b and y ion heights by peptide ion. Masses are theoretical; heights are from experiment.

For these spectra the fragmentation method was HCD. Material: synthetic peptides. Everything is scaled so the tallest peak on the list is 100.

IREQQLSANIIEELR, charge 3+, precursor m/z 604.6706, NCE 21
175.119 = 3 "y1"
270.192 = 1 "b2"
288.203 = 5 "y2"
328.180 = 9 "b5(2+)"
330.190 = 12 "y5(2+)"
384.722 = 12 "b6(2+)"
386.732 = 5 "y6(2+)"
417.246 = 9 "y3"
428.238 = 13 "b7(2+)"
443.753 = 7 "y7(2+)"
463.756 = 8 "b8(2+)"
479.272 = 3 "y8(2+)"
520.778 = 48 "b9(2+)"
522.788 = 3 "y9(2+)"
527.294 = 3 "b4"
546.288 = 57 "y4"
577.320 = 81 "b10(2+)"
579.330 = 2 "y10(2+)"
633.862 = 8 "b11(2+)"
655.352 = 14 "b5"
659.372 = 100 "y5"
698.383 = 3 "b12(2+)"
762.904 = 2 "b13(2+)"
768.436 = 9 "b6"
772.456 = 14 "y6"
855.468 = 6 "b7"
886.499 = 17 "y7"
926.505 = 9 "b8"
957.536 = 8 "y8"
1040.548 = 15 "b9"
1044.568 = 11 "y9"
1153.632 = 6 "b10"
1157.652 = 1 "y10"

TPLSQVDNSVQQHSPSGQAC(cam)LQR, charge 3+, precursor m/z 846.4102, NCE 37
175.119 = 12 "y1"
199.108 = 25 "b2"
303.178 = 4 "y2"
312.192 = 15 "b3"
399.224 = 8 "b4"
416.262 = 6 "y3"
527.282 = 5 "b5"
552.267 = 2 "y10(2+)"
576.292 = 5 "y4"
620.796 = 2 "y11(2+)"
647.329 = 7 "y5"
741.378 = 1 "b7"
775.388 = 2 "y6"
798.389 = 2 "y14(2+)"
832.409 = 9 "y7"
841.905 = 4 "y15(2+)"
881.921 = 2 "b17(2+)"
898.926 = 5 "y16(2+)"
919.441 = 10 "y8"
942.453 = 2 "b9"
956.440 = 9 "y17(2+)"
1005.974 = 9 "y18(2+)"
1016.494 = 100 "y9"
1061.484 = 6 "b20(2+)"
1103.526 = 58 "y10"
1113.519 = 13 "y20(2+)"
1170.062 = 2 "y21(2+)"
1240.585 = 25 "y11"
1368.644 = 9 "y12"
1496.702 = 6 "y13"

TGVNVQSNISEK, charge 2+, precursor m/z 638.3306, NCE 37
147.113 = 29 "y1"
159.076 = 86 "b2"
258.145 = 71 "b3"
276.155 = 20 "y2"
363.187 = 97 "y3"
372.188 = 42 "b4"
452.740 = 1 "y8(2+)"
471.256 = 18 "b5"
476.271 = 30 "y4"
590.314 = 29 "y5"
677.346 = 100 "y6"
805.405 = 94 "y7"
904.473 = 50 "y8"
1000.506 = 3 "b10"
1018.516 = 67 "y9"
1117.585 = 2 "y10"

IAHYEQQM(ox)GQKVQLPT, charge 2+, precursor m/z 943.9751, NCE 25
217.118 = 27 "y2"
322.187 = 11 "b3"
330.202 = 10 "y3"
458.261 = 3 "y4"
485.251 = 5 "b4"
614.293 = 7 "b5"
665.814 = 2 "b11(2+)"
685.424 = 3 "y6"
715.348 = 8 "b12(2+)"
742.352 = 5 "b6"
779.378 = 31 "b13(2+)"
835.920 = 100 "b14(2+)"
851.914 = 13 "y14(2+)"
870.410 = 6 "b7"
884.446 = 6 "b15(2+)"
887.433 = 2 "y15(2+)"
1017.446 = 7 "b8"
1074.467 = 2 "b9"
1202.526 = 10 "b10"
1273.657 = 2 "y11"
1330.621 = 3 "b11"
1402.699 = 3 "y12"
1429.689 = 6 "b12"
1557.748 = 4 "b13"
1565.763 = 3 "y13"
1670.832 = 5 "b14"

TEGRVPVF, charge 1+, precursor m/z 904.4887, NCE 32
231.098 = 15 "b2"
265.155 = 4 "y2"
362.207 = 53 "y3"
444.220 = 100 "b4"
461.276 = 9 "y4"
543.289 = 40 "b5"
674.398 = 89 "y6"
739.410 = 16 "b7"

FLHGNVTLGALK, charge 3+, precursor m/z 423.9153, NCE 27
147.113 = 20 "y1"
251.173 = 6 "y5(2+)"
260.197 = 21 "y2"
261.160 = 2 "b2"
285.145 = 2 "b5(2+)"
301.697 = 3 "y6(2+)"
331.234 = 10 "y3"
334.679 = 3 "b6(2+)"
385.203 = 11 "b7(2+)"
388.255 = 100 "y4"
398.219 = 10 "b3"
455.240 = 4 "b4"
501.340 = 95 "y5"
505.293 = 5 "y10(2+)"
561.835 = 2 "y11(2+)"
569.283 = 36 "b5"
602.387 = 41 "y6"
668.352 = 43 "b6"
701.456 = 1 "y7"
769.399 = 10 "b7"
872.520 = 1 "y9"

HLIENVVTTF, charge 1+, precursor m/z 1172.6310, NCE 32
251.150 = 58 "b2"
364.234 = 27 "b3"
493.277 = 27 "b4"
607.320 = 39 "b5"
706.388 = 100 "b6"
805.457 = 41 "b7"
906.504 = 9 "b8"

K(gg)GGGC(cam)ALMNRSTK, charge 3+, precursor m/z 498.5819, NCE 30
147.113 = 11 "y1"
248.160 = 3 "y2"
287.624 = 2 "b5(2+)"
300.167 = 4 "b2"
335.193 = 2 "y3"
357.188 = 4 "b3"
368.692 = 5 "y6(2+)"
425.234 = 8 "y7(2+)"
460.753 = 3 "y8(2+)"
491.294 = 4 "y4"
540.768 = 3 "y9(2+)"
569.279 = 8 "y10(2+)"
574.240 = 11 "b5"
597.790 = 41 "y11(2+)"
605.337 = 23 "y5"
623.793 = 4 "b11(2+)"
626.300 = 100 "y12(2+)"
645.277 = 25 "b6"
674.316 = 3 "b12(2+)"
736.377 = 51 "y6"
758.361 = 8 "b7"
849.461 = 14 "y7"
920.498 = 6 "y8"

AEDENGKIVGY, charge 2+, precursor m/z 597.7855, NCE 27
182.081 = 50 "y1"
201.087 = 52 "b2"
239.103 = 100 "y2"
316.114 = 25 "b3"
338.171 = 14 "y3"
429.204 = 3 "b8(2+)"
445.157 = 7 "b4"
451.255 = 3 "y4"
497.746 = 2 "y9(2+)"
507.249 = 1 "b10(2+)"
559.199 = 5 "b5"
562.267 = 2 "y10(2+)"
579.350 = 4 "y5"
616.221 = 4 "b6"
636.372 = 20 "y6"
744.316 = 12 "b7"
750.414 = 23 "y7"
857.400 = 32 "b8"
879.457 = 10 "y8"
956.468 = 36 "b9"
994.484 = 36 "y9"
1013.490 = 8 "b10"